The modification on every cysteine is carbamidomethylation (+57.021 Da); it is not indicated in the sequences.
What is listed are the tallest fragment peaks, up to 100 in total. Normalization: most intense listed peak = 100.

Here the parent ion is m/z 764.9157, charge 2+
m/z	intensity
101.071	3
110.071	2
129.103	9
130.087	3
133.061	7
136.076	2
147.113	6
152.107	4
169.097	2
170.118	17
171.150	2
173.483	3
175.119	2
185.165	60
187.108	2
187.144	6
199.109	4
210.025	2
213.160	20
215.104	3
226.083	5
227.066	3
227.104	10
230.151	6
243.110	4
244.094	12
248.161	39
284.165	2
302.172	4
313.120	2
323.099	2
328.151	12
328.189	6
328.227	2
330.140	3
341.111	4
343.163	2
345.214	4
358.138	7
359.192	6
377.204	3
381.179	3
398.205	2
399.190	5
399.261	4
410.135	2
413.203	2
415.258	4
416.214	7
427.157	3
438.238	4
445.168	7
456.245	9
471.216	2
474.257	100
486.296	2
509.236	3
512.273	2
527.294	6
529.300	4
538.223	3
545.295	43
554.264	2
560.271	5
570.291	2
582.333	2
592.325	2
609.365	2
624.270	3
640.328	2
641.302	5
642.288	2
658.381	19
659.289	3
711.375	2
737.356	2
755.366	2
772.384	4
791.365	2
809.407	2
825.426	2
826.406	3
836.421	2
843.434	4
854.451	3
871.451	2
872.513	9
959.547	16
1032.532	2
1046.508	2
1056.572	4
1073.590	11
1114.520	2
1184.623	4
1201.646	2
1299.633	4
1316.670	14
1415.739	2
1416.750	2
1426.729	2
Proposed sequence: IVDQNSK[+86.0368]LAPETK 90%
Calculated mass: 1527.8144 Da | Backbone bonds with an ion: 12 of 12 | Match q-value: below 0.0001 | From protein: Carboxypeptidase E (Cpe, Q00493) | Residues: 218-230 | Organism: Mus musculus | Precursor neutral mass: 1527.817 Da | Order not fixed by the main ion series: none
Explained peaks: 147.113 y1, 248.161 y2, 377.204 y3, 474.257 y4, 545.295 y5, 658.381 y6, 872.513 y7, 959.547 y8, 1073.590 y9, 1201.646 y10, 1316.670 y11, 1415.739 y12, 213.160 b2, 328.189 b3, 456.245 b4, 570.291 b5, 871.451 b7, 129.103 y1-H2O, 130.087 y1-NH3, 230.151 y2-H2O, 359.192 y3-H2O, 1056.572 y9-NH3, 1184.623 y10-NH3, 592.325 y10-H2O++, 1299.633 y11-NH3, 438.238 b4-H2O, 185.165 a2, 169.097 int. AP, 187.108 int. VD-CO, 199.109 int. PE-CO, 215.104 int. VD, 227.104 int. PE, 243.110 int. QN, 244.094 int. DQ, 302.172 int. SK[+86.0368], 328.151 int. PET, 328.227 int. K[+86.0368]L, 330.140 int. QNS, 343.163 int. VDQ, 358.138 int. DQN, 398.205 int. NSK[+86.0368]-H2O, 399.190 int. APET, 399.261 int. K[+86.0368]LA, 415.258 int. SK[+86.0368]L, 416.214 int. NSK[+86.0368], 445.168 int. DQNS, 486.296 int. SK[+86.0368]LA, 529.300 int. NSK[+86.0368]L, 101.071 immonium Q, 1416.750 y12 iso1

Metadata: In terms of species, the sample is from Mus musculus. Brain tissue lysed in 8 M urea, reduced, alkylated, trypsin digested; lactylpeptides enriched with pan anti-lactyllysine antibody beads; nanoLC (EASY-nLC 1000, 15 cm C18) on Q Exactive Plus, DDA top 12. enzyme=trypsin. Data were collected with HCD fragmentation on Q Exactive Plus.